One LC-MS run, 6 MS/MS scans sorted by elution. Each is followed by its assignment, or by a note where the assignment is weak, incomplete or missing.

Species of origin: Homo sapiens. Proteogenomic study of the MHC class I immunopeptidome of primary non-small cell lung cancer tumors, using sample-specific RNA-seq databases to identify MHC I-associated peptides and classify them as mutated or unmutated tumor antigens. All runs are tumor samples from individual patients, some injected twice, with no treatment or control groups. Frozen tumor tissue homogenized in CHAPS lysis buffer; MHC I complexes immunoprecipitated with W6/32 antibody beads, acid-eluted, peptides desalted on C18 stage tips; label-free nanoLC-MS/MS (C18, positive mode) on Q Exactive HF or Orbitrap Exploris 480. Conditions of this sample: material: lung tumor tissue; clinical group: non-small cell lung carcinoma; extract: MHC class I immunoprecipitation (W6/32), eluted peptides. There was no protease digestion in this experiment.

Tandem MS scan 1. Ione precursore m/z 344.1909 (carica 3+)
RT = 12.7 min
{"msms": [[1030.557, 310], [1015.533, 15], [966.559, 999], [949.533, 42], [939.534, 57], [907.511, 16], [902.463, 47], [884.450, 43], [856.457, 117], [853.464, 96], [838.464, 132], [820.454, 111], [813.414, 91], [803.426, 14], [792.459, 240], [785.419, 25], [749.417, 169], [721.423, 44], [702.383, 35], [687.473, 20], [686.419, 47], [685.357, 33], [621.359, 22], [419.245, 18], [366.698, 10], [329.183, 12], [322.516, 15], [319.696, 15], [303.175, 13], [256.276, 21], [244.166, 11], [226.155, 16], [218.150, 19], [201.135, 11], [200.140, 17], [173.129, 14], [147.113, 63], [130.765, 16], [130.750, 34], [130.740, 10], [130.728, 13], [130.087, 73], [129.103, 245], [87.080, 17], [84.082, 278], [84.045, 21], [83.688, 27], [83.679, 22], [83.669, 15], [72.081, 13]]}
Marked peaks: 147.113 y1 +K | 218.150 y2 +A | 685.357 b6 | 813.414 b7 +Q | 884.450 b8 +A | 129.103 y1-H2O | 130.087 y1-NH3 | 200.140 y2-H2O | 329.183 y3-NH3 | 621.359 b6-CH4SO | 749.417 b7-CH4SO | 820.454 b8-CH4SO | 785.419 a7 | 856.457 a8 | 1030.557 prec | 84.045 imm(Q-NH3) | 84.082 imm(K-NH3)
Interpretation: RM[+15.9949]RGPAQAK, 90%
Source protein: Keratinocyte-associated transmembrane protein 2 (KCT2, Q8NC54) | Observed mass: 1029.551 Da

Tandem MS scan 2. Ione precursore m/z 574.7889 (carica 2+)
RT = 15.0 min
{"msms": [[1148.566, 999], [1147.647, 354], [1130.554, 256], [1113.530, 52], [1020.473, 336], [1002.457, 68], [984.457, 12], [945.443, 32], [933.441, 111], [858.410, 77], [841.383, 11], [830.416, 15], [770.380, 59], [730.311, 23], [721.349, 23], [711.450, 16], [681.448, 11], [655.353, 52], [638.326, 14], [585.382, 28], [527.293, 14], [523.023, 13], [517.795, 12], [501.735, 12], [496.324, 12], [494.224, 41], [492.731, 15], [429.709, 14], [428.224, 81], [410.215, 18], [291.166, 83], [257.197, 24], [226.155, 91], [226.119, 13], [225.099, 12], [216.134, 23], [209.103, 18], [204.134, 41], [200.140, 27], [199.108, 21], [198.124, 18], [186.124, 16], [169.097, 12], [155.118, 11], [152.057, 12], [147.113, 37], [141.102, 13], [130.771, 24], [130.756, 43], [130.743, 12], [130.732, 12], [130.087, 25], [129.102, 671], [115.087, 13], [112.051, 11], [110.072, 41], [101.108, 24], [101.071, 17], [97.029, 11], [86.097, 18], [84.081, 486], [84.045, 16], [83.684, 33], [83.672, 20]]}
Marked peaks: 147.113 y1 +K | 204.134 y2 +G | 291.166 y3 +S | 428.224 y4 +H | 527.293 y5 +V | 655.353 y6 +Q | 770.380 y7 +D | 933.441 y8 +Y | 1020.473 y9 +S | 216.134 b2 +KS | 494.224 b4 +YD | 721.349 b6 +QV | 858.410 b7 +H | 429.709 b7++ | 945.443 b8 +S | 1002.457 b9 +G | 501.735 b9++ | 129.102 y1-H2O | 130.087 y1-NH3 | 186.124 y2-H2O | 410.215 y4-H2O | 638.326 y6-NH3 | 198.124 b2-H2O | 199.108 b2-NH3 | 841.383 b7-NH3 | 984.457 b9-H2O | 492.731 b9-H2O++ | 101.108 a1 | 830.416 a7 | 1148.566 prec | 84.045 imm(Q-NH3) | 84.081 imm(K-NH3) | 101.071 imm(Q) | 110.072 imm(H)
Interpretation: KSYDQVHSGK, 99%
Source protein: Peroxisomal acyl-coenzyme A oxidase 1 (ACOX1, Q15067) | Observed mass: 1147.563 Da

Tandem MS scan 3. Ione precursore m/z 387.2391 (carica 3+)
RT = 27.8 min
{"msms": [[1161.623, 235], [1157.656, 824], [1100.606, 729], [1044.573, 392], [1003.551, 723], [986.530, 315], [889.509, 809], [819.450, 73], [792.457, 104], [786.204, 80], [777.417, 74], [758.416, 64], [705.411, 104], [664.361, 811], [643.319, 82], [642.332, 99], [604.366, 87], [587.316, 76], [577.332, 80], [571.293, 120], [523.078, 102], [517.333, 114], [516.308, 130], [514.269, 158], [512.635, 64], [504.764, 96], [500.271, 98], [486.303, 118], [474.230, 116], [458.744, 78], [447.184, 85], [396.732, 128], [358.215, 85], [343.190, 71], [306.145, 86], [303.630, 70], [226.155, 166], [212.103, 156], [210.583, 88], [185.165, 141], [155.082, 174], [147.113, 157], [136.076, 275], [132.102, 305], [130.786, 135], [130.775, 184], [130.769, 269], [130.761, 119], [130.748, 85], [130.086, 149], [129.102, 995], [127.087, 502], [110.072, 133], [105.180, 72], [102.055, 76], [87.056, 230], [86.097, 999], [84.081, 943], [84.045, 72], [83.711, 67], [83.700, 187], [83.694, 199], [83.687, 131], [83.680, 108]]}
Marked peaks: 147.113 y1 +K | 517.333 y4 +LKE | 604.366 y5 +S | 705.411 y6 +T | 819.450 y7 +N | 516.308 y9++ +VL | 129.102 y1-H2O | 130.086 y1-NH3 | 84.045 imm(E-H2O) | 84.081 imm(K-NH3) | 86.097 imm(L/I) | 87.056 imm(N) | 102.055 imm(E)
Interpretation: KVLNTSLKEK, 90%
Source protein: Gamma-interferon-inducible protein 16 (IFI16, Q16666) | Observed mass: 1158.695 Da
Probably mixed in: GPNPKSSRTTL [z=3] - 132.102 y1 | 155.082 b2 | 577.332 y5 | 664.361 y6 | 792.457 y7 | 889.509 y8 | 1003.551 y9 | 1100.606 y10

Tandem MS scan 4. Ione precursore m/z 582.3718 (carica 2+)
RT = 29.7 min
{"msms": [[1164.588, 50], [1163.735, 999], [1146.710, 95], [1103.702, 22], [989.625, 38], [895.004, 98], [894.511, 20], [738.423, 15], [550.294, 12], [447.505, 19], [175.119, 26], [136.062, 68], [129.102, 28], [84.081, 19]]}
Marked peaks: 175.119 y1 +R | 989.625 b8 | 1163.735 prec | 84.081 imm(K-NH3)
Interpretation: RIIEKVIHR, 60%; or anything else, 40%
Observed mass: 1162.729 Da

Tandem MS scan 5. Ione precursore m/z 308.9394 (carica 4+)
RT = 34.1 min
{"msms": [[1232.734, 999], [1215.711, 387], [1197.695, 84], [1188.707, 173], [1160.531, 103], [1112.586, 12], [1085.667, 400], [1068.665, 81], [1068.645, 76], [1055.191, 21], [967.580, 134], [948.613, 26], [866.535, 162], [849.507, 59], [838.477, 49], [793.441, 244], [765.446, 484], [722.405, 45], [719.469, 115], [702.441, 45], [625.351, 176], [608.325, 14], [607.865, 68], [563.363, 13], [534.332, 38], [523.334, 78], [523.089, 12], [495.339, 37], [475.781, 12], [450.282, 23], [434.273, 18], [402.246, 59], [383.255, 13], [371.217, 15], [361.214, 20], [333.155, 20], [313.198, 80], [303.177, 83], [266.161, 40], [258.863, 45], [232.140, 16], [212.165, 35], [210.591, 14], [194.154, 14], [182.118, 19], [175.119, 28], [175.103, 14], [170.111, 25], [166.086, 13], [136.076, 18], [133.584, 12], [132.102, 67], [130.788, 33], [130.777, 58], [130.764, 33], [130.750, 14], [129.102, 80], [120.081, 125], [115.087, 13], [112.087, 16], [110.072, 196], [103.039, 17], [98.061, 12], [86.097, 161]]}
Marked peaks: 166.086 y1 +F | 450.282 y3 +KR | 563.363 y4 +I | 719.469 y5 +R | 866.535 y6 +F | 967.580 y7 +T | 266.161 b2 +HK | 133.584 b2++ | 534.332 b8++ | 702.441 y5-NH3 | 849.507 y6-NH3 | 475.781 y7-NH3++ | 175.103 b3-H2O++ | 765.446 b6-H2O | 1232.734 prec | 86.097 imm(L/I) | 110.072 imm(H) | 112.087 imm(R-NH3) | 120.081 imm(F)
Interpretation: HKTFRIKRF, 99%
Source protein: Large ribosomal subunit protein eL39 (RPL39, P62891) | Observed mass: 1231.728 Da

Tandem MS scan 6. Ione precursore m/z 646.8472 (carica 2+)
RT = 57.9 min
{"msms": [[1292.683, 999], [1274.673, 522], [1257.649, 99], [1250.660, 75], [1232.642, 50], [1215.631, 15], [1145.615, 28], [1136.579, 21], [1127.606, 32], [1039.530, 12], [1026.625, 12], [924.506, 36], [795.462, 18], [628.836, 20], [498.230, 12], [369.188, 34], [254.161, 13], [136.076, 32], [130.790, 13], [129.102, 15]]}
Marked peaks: 795.462 y6 | 924.506 y7 +E | 1039.530 y8 +D | 1136.579 y9 +P | 254.161 b2 +RP | 369.188 b3 +D | 498.230 b4 +E | 1127.606 b9 | 1292.683 prec
Interpretation: RPDERRFAVF, 90%
Source protein: DDB1- and CUL4-associated factor 11 (DCAF11, Q8TEB1) | Observed mass: 1291.680 Da